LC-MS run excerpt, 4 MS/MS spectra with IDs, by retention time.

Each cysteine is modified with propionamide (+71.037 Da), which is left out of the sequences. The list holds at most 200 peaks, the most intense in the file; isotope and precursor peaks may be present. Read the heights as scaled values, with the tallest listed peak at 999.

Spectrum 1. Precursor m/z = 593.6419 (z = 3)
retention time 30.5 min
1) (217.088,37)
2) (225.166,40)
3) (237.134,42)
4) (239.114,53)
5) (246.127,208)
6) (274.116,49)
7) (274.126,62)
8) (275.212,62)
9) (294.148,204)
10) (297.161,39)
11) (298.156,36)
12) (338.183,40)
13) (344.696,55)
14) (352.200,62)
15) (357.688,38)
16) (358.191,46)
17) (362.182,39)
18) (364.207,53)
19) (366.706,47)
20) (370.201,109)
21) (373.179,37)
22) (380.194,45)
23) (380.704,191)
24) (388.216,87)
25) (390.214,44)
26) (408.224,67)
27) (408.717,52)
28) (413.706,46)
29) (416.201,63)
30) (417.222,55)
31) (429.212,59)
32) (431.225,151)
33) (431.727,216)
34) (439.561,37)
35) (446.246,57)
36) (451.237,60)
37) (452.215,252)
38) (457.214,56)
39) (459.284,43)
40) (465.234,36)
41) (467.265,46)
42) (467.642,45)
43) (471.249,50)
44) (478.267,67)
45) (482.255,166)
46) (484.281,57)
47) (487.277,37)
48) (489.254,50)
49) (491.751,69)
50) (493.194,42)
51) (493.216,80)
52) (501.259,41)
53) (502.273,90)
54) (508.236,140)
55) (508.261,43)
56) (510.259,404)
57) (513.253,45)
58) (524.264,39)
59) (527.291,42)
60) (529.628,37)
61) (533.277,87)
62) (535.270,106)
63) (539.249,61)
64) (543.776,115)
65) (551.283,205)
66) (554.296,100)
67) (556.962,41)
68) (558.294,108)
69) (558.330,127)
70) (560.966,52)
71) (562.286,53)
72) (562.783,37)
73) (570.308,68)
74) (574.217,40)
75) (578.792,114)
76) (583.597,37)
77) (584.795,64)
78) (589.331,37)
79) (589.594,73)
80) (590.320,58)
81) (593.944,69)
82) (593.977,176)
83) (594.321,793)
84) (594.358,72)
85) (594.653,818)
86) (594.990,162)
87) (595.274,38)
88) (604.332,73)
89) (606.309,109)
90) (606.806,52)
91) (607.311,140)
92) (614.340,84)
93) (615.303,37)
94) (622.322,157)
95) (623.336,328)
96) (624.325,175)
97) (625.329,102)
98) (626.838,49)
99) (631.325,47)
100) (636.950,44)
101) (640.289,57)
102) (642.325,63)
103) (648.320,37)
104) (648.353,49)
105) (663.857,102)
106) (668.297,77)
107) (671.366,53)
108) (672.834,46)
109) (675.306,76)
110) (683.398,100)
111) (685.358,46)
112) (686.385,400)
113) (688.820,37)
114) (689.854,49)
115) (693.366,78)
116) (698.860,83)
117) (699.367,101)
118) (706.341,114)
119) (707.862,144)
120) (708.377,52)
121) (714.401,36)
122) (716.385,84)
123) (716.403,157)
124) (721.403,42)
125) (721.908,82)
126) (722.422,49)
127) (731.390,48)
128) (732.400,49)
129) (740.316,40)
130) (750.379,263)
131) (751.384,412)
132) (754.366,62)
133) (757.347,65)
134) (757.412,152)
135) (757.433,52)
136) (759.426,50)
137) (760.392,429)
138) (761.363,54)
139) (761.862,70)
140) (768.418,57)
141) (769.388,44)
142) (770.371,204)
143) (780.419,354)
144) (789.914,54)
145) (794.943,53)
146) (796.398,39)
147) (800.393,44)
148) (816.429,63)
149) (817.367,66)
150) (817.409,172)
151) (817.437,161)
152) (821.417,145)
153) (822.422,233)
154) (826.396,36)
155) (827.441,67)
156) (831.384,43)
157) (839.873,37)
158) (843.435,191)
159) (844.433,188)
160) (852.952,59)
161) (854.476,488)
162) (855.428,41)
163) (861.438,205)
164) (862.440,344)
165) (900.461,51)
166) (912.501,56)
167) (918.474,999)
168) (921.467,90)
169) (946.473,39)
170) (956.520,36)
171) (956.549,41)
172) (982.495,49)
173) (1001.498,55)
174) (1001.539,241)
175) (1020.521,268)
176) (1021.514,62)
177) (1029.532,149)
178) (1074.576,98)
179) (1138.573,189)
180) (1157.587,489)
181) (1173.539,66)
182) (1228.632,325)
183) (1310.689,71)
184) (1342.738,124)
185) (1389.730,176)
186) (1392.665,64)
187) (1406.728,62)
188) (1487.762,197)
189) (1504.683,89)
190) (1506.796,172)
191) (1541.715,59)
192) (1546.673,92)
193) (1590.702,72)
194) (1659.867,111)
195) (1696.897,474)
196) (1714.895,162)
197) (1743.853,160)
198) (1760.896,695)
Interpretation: CVVHIHTPAGAAVSAM(ox)K
Estimated confidence: 0.99
Labelled peaks: 918.474 [y10], 1157.587 [b11], 854.476 [y10-CH4SO], 760.392 [b6], 510.259 [b4], 686.385 [y8-CH4SO], 623.336 [b5], 1228.632 [b12], 750.379 [y8], 452.215 [y4], 1001.539 [a9], 246.127 [a2], 861.438 [b7], 551.283 [y5], 294.148 [y2], 1487.762 [y15-H2O], 843.435 [b7-H2O], 380.704 [b6(2+)], 1138.573 [y12-H2O], 844.433 [b7-H2O iso1], 482.255 [a4], 622.322 [y6], 431.225 [b7(2+)], 1029.532 [b9], 821.417 [y9], 707.862 [b14(2+)], 543.776 [b10(2+)], 578.792 [y12(2+)], 699.367 [b14-H2O(2+) iso1], 533.277 [y5-H2O], 388.216 [y4-CH4SO], 698.860 [b14-H2O(2+)], 693.366 [y7], 352.200 [int(IHT)], 1406.728 [y14], 274.126 [b2], 1001.498 [y11-H2O], 900.461 [y10-H2O], 489.254 [int(HIHT)], 732.400 [a6], 501.259 [y11-H2O(2+)], 338.183 [y7-H2O(2+)], 487.277 [int(VHIH)]

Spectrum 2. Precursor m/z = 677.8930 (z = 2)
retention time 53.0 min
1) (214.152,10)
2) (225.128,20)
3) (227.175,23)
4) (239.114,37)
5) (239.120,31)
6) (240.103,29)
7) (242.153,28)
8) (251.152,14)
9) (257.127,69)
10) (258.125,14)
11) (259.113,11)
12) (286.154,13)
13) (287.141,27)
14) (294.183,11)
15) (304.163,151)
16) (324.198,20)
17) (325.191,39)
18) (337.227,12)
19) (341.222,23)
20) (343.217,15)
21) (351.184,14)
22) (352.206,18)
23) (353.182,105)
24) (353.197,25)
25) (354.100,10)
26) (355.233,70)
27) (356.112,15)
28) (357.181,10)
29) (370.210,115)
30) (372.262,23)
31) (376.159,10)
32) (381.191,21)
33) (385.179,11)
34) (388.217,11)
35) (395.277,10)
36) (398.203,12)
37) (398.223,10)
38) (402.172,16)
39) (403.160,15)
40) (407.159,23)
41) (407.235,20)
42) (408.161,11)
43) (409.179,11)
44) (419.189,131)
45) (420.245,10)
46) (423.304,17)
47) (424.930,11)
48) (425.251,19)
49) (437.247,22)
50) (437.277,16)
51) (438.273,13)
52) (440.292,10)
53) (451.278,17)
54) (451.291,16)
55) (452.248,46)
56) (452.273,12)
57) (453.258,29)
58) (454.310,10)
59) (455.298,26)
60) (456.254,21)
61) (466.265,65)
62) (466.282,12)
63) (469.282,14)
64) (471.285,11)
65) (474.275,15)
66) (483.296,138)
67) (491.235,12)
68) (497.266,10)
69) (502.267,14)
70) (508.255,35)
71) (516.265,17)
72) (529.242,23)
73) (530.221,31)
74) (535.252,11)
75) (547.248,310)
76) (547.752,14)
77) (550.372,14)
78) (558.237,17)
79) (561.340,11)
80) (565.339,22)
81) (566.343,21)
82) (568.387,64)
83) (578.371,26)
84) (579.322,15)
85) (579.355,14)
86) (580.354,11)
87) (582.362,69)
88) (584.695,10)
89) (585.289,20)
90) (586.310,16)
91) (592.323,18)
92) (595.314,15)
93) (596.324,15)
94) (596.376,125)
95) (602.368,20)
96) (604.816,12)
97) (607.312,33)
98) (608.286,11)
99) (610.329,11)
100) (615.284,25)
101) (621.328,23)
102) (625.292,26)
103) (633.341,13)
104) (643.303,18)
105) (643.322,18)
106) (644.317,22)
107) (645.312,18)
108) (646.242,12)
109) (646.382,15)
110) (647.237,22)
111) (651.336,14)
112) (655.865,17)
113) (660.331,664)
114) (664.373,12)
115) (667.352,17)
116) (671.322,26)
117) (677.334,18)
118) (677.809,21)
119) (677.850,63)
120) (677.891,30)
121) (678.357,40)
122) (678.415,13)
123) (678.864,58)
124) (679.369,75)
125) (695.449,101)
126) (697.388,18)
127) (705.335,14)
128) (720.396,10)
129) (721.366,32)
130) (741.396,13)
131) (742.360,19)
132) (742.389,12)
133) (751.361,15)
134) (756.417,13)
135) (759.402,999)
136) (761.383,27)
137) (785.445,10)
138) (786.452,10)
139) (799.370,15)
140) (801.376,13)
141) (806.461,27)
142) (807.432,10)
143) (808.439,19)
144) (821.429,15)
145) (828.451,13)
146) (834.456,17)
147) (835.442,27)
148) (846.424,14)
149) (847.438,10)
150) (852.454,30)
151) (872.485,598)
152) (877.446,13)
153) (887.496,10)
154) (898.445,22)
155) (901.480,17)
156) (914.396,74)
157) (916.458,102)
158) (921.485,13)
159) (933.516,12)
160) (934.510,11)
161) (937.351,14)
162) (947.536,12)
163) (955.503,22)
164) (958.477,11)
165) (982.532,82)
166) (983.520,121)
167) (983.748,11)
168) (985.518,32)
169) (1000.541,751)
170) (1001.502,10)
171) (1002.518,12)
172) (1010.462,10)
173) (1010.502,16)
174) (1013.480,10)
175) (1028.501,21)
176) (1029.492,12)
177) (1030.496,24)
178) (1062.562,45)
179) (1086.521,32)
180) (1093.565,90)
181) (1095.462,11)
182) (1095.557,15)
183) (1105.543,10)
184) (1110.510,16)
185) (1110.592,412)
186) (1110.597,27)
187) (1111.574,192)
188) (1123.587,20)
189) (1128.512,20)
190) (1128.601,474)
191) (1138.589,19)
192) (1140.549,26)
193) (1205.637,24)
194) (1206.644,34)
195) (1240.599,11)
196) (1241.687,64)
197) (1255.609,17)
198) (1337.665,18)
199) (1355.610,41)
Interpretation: ILQQIVLQDER
Estimated confidence: 0.99
Labelled peaks: 759.402 [y6], 1000.541 [y8], 660.331 [y5], 872.485 [y7], 1128.601 [y9], 1110.592 [y9-H2O], 547.248 [y4], 1111.574 [y9-NH3], 304.163 [y2], 483.296 [b4], 419.189 [y3], 596.376 [b5], 983.520 [y8-NH3], 370.210 [int(LQQ)], 695.449 [b6], 982.532 [y8-H2O], 355.233 [b3], 257.127 [int(QQ)], 466.265 [b4-NH3], 568.387 [a5], 1241.687 [y10], 530.221 [y4-NH3], 677.891 [p(2+)], 455.298 [a4], 578.371 [b5-H2O], 227.175 [b2], 341.222 [int(QIV)], 529.242 [y4-H2O], 643.303 [y5-NH3], 579.355 [b5-NH3], 286.154 [y2-H2O], 741.396 [y6-H2O], 337.227 [b3-H2O], 580.354 [b5-NH3 iso1]

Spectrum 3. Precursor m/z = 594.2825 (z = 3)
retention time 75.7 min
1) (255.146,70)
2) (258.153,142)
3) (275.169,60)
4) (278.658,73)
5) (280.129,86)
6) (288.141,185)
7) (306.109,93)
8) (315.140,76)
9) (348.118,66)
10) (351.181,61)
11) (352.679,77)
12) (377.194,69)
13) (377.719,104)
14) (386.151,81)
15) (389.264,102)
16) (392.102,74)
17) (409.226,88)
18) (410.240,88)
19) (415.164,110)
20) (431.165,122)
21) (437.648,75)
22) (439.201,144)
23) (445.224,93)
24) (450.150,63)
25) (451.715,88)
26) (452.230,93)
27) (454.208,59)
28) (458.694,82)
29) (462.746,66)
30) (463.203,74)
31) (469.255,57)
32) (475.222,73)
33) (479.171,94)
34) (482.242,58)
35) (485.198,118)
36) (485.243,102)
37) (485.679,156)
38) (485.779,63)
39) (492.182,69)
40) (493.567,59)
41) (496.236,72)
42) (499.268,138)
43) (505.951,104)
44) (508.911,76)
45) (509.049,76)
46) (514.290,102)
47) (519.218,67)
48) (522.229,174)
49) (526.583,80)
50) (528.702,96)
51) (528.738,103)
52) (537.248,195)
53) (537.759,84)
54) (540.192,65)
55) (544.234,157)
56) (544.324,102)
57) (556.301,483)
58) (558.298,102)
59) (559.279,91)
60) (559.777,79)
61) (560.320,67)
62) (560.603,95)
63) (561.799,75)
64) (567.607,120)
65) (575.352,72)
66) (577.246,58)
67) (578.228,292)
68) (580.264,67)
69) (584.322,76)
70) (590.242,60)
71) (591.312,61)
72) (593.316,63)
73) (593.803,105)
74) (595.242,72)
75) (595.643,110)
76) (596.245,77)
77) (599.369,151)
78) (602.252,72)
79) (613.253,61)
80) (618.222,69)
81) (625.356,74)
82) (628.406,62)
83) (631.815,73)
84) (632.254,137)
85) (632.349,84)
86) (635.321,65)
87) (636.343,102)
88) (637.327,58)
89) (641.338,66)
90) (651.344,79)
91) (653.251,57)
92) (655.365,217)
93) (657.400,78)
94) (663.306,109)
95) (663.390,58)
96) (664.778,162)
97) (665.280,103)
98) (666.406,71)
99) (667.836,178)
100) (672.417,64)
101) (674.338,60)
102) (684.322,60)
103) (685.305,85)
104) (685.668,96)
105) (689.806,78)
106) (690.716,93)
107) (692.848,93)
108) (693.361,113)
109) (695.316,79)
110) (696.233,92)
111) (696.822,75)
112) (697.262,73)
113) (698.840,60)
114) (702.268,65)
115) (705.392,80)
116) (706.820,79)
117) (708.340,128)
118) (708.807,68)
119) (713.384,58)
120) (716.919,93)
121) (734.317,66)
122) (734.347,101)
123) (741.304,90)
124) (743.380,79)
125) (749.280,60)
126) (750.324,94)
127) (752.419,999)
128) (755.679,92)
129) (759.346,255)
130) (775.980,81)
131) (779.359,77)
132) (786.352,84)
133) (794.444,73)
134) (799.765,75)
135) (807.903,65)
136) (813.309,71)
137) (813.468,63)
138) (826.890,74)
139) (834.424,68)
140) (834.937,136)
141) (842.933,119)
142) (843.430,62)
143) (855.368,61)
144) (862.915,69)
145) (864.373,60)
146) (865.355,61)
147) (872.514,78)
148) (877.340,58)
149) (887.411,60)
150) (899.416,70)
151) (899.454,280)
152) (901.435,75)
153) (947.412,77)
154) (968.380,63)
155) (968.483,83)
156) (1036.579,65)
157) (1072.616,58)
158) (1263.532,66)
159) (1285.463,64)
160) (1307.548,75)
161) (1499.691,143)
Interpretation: QGFDFLCM(ox)PVFHPR
Estimated confidence: 0.99
Labelled peaks: 752.419 [y6], 556.301 [y4], 578.228 [b5-NH3], 899.454 [y7], 655.365 [y5], 537.248 [y8(2+)], 708.340 [b6], 528.738 [y8-NH3(2+)], 409.226 [y3], 315.140 [b3-H2O], 826.890 [y13(2+)], 278.658 [y4(2+)], 255.146 [y2-NH3], 865.355 [b7-NH3], 864.373 [b7-H2O], 577.246 [b5-H2O]

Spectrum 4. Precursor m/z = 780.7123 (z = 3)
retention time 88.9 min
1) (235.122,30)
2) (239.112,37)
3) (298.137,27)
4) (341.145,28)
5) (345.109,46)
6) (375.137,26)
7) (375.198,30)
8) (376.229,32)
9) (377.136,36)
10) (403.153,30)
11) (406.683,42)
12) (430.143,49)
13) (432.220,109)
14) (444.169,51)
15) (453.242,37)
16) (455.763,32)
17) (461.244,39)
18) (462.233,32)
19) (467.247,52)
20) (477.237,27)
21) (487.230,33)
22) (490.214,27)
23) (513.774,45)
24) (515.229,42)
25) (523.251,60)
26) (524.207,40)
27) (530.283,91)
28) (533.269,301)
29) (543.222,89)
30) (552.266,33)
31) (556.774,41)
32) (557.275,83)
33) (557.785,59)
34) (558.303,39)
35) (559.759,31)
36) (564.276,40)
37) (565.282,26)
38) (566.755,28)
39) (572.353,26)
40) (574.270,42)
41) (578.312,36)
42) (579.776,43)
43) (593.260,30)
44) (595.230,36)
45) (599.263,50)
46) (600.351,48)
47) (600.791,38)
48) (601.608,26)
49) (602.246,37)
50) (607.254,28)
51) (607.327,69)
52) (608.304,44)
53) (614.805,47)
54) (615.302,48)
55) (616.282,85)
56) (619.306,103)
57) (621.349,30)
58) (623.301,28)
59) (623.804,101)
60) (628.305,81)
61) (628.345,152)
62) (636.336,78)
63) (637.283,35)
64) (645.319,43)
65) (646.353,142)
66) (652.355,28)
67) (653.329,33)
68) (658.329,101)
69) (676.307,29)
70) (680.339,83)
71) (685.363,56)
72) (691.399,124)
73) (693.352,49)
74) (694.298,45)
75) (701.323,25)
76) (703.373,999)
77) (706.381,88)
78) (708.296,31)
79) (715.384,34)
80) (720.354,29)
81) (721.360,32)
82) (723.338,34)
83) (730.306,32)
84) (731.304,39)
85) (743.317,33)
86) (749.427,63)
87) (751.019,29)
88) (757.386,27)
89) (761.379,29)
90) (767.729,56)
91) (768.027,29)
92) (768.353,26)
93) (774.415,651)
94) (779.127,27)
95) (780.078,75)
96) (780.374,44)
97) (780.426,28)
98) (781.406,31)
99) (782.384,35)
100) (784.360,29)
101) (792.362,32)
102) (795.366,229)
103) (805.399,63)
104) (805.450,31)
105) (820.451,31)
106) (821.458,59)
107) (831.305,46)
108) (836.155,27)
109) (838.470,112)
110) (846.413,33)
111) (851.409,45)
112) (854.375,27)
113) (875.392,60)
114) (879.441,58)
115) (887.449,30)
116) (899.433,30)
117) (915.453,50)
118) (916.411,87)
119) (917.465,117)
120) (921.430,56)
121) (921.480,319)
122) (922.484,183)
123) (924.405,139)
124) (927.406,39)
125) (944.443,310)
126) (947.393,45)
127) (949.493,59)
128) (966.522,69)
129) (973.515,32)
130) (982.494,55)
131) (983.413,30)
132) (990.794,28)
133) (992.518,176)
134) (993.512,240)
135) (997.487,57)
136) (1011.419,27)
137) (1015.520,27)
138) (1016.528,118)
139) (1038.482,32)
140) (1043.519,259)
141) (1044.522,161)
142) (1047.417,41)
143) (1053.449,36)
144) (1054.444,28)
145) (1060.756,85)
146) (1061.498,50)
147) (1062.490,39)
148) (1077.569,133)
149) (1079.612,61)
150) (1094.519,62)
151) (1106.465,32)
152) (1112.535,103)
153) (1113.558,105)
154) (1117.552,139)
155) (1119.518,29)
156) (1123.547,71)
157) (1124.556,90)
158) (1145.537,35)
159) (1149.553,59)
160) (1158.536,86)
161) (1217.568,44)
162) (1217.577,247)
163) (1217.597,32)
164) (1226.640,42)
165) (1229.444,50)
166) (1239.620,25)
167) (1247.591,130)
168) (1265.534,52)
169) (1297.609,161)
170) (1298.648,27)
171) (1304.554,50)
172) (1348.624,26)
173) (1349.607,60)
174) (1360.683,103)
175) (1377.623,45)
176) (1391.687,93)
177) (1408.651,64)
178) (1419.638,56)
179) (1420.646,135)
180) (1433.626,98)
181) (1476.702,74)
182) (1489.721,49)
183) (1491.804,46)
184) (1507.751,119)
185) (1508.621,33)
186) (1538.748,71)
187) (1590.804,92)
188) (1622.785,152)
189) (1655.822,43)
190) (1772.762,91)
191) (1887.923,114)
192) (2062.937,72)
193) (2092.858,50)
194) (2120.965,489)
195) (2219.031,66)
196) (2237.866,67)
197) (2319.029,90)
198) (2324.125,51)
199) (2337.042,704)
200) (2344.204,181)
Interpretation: KICALDDNVCMAFAGLTADAR
Estimated confidence: 0.99
Labelled peaks: 703.373 [y7], 774.415 [y8], 921.480 [y9], 944.443 [b8], 533.269 [y5], 1043.519 [b9], 1217.577 [b10], 922.484 [y9 iso1], 992.518 [y10], 1044.522 [b9 iso1], 1297.609 [y12], 628.345 [y6-H2O], 646.353 [y6], 432.220 [y4], 1124.556 [y11 iso1], 1123.547 [y11], 685.363 [y7-H2O], 1419.638 [b12], 600.351 [b5], 461.244 [y9(2+)], 715.384 [b6], 1015.520 [a9], 757.386 [y8-NH3], 1348.624 [b11], 701.323 [b12-H2O(2+)]

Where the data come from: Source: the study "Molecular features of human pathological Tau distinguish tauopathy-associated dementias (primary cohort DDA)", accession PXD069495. Species sampled: Homo sapiens. Conditions of this sample: material: cerebral cortex; clinical group: Alzheimer disease; extract: sarkosyl-insoluble fraction. Cleaved with trypsin. Instrument = timsTOF Pro.